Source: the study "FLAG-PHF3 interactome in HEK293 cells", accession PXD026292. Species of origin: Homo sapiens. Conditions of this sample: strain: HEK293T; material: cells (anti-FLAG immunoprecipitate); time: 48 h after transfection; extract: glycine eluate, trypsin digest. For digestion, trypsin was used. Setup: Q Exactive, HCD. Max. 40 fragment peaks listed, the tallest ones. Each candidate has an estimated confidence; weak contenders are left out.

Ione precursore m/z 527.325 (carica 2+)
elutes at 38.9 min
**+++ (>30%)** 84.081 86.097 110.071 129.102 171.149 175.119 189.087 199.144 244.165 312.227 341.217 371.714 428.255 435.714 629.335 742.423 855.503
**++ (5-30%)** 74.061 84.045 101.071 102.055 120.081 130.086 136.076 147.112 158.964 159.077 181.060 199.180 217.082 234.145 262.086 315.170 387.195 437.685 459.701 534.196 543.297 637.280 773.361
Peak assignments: 175.12 y1 | 387.20 y3 | 629.34 y6 | 315.17 y6²⁺ | 742.42 y7 | 371.71 y7²⁺ | 855.50 y8 | 428.26 y8²⁺ | 199.14 b2 | 312.23 b3 | 171.15 a2 | 341.22 LIGG internal | 84.08 imm. K-NH3 | 86.10 imm. L/I
Candidate: VVLIGGKPDR
Estimated confidence: secure, 99%
Not ruled out: none close
Modified residues: none
Formula: C47H84N14O13
Theoretical neutral mass: 1052.6342 Da
Cleavages seen: 5 of 9
Species: Homo sapiens